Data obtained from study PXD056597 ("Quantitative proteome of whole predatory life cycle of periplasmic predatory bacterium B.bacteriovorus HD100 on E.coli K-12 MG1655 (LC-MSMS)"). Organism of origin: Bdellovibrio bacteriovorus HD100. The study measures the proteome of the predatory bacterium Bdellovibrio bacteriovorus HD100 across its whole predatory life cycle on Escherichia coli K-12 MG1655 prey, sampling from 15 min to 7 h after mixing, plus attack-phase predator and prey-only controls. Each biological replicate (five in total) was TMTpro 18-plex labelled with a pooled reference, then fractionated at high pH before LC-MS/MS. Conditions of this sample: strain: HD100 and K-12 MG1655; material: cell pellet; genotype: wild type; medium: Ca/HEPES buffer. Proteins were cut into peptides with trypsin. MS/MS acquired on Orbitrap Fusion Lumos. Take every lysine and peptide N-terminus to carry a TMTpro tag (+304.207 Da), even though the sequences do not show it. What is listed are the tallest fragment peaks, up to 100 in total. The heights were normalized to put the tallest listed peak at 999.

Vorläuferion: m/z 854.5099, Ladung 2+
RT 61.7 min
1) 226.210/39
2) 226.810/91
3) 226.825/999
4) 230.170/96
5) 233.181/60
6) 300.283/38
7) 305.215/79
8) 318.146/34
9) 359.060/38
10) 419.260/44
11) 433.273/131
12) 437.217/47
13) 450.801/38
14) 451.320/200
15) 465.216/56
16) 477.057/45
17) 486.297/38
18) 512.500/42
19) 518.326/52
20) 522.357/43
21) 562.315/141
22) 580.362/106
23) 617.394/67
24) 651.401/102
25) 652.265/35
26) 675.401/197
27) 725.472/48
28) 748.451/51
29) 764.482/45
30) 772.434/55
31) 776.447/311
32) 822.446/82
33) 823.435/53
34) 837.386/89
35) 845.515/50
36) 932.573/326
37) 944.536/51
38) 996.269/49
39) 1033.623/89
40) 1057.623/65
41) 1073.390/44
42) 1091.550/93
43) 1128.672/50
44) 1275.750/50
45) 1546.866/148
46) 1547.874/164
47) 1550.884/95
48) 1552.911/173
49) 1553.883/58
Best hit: QELTPALAEK
Est. probability: 99%
Mods: only the fixed ones
Elemental formula: C64[13C]14H132N14[15N]4O23
Matched intensity: 38%
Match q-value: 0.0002
Protein: Phosphoenolpyruvate synthase (ppsA, Q6MIK2)
Residues: 67-76
Taxon: Bdellovibrio bacteriovorus
Precursor neutral mass: 1707.005 Da
Residues whose order the peaks leave open: P5-A6
Assigned peaks: intact tag = 305.215 | b(1) = 433.273 | y(1) = 451.320 | b(2) = 562.315 | y(2) = 580.362 | y(3) = 651.401 | b(3) = 675.401 | a(4) = 748.451 | y(4) = 764.482 | b(4) = 776.447 | y(6) = 932.573 | b(6) = 944.536 | y(7) = 1033.623 | b(7) = 1057.623 | y(9) = 1275.750